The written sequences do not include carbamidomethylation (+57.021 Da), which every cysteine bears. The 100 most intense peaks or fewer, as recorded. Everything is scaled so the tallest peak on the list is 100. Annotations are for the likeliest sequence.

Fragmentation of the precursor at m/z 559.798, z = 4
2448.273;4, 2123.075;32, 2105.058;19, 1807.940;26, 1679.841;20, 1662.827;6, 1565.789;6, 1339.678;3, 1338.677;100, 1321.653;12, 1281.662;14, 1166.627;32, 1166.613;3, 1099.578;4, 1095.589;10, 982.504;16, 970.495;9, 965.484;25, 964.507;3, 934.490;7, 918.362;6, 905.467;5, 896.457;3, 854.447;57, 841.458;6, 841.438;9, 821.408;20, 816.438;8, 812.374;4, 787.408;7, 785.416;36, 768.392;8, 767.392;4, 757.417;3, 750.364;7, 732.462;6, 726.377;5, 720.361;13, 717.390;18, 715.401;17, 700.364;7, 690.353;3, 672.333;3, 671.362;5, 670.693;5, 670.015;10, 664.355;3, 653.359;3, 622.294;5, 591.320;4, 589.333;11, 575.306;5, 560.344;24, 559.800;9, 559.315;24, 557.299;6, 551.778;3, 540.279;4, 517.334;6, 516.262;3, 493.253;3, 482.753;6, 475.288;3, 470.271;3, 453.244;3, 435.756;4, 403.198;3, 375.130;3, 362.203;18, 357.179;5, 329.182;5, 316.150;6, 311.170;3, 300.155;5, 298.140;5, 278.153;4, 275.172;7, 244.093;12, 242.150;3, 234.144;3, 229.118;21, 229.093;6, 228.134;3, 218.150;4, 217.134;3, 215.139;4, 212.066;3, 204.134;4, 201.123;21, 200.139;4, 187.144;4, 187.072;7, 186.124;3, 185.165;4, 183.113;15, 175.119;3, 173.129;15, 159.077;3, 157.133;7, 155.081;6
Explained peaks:
| m/z | ion |
|---|---|
| 218.150 | y2 +AK |
| 275.172 | y3 +G |
| 362.203 | y4 +S |
| 475.288 | y5 +I |
| 589.333 | y6 +N |
| 717.390 | y7 +Q |
| 854.447 | y8 +H |
| 982.504 | y9 +Q |
| 1095.589 | y10 +L |
| 1166.627 | y11 +A |
| 1281.662 | y12 +D |
| 1338.677 | y13 +G |
| 726.377 | y14++ +I |
| 1565.789 | y15 +N |
| 1679.841 | y16 +N |
| 1807.940 | y17 +K |
| 670.015 | y19+++ +SL |
| 2123.075 | y20 +D |
| 229.118 | b2 +LD |
| 316.150 | b3 +S |
| 785.416 | b7 |
| 200.139 | y2-H2O |
| 700.364 | y7-NH3 |
| 964.507 | y9-H2O |
| 965.484 | y9-NH3 |
| 482.753 | y9-H2O++ |
| 575.306 | y11-NH3++ |
| 1321.653 | y13-NH3 |
| 1662.827 | y16-NH3 |
| 2105.058 | y20-H2O |
| 298.140 | b3-H2O |
| 653.359 | b6-H2O |
| 768.392 | b7-NH3 |
| 201.123 | a2 |
| 757.417 | a7 |
| 559.800 | parent++++ |
| 159.077 | DA-CO internal |
| 187.072 | DA internal |
| 228.134 | NI internal |
| 229.093 | NN internal |
| 242.150 | LQ internal |
| 244.093 | GDA internal |
| 300.155 | DAL internal |
| 329.182 | ISGA internal |
| 357.179 | IGDA internal |
| 470.271 | LKNN internal |
| 493.253 | HQNI internal |
| 1339.678 | y13 M+1 |
What it could be:
1. LDSLKNNIGDALQHQNISGAK, 99%
Intensity explained: 66%
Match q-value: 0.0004
Neutral mass: 2235.163 Da
Residues whose order the peaks leave open: A20-K21

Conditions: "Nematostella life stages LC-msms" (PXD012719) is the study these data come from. Taxon: Nematostella vectensis. The protease used was trypsin. Spectra from Q Exactive. These are deconvoluted peaks, so an ion of higher charge, the precursor included, can appear at its 1+ m/z.